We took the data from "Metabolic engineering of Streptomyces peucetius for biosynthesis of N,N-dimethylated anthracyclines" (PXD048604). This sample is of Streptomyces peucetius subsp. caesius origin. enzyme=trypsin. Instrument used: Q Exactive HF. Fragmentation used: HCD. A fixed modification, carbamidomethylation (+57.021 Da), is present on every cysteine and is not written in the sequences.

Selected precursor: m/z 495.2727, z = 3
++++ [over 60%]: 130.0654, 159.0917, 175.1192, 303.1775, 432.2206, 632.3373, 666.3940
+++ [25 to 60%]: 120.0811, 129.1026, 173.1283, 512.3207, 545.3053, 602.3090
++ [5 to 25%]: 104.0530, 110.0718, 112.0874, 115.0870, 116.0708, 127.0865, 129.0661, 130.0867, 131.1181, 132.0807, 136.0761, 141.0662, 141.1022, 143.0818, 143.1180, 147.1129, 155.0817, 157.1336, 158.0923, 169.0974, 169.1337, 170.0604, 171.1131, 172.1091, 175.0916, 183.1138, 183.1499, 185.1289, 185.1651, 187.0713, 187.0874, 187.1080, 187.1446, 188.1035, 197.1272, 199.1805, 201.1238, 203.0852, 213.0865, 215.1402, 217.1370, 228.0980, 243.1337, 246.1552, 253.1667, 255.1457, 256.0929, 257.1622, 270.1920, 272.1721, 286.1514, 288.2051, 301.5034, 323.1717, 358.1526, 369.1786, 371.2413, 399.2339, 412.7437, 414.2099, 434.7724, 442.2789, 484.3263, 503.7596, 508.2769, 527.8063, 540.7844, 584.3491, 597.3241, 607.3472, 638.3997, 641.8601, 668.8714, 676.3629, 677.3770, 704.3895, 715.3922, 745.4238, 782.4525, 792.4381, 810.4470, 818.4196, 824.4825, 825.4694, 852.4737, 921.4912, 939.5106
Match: LRELPGWSLEGAR 99%
PTMs: none | Elemental formula: C66H106N20O19 | Matched intensity: 42% | Backbone bonds with an ion: 10 of 12 | Observed mass: 1482.796 Da
What each peak is: immonium R-NH3 at 112.0874, b2-NH3++ at 127.0865, y1-NH3 at 158.0923, immonium W at 159.0917, y1 at 175.1192, y2 at 246.1552, b2-NH3 at 253.1667, b2 at 270.1920, y3-NH3 at 286.1514, y3 at 303.1775, a3 at 371.2413, b3 at 399.2339, y4-H2O at 414.2099, y4 at 432.2206, a4 at 484.3263, b4 at 512.3207, y5 at 545.3053, y6 at 632.3373, a6 at 638.3997, b6 at 666.3940, y7 at 818.4196, a7 at 824.4825, b7 at 852.4737, b8-H2O at 921.4912, b8 at 939.5106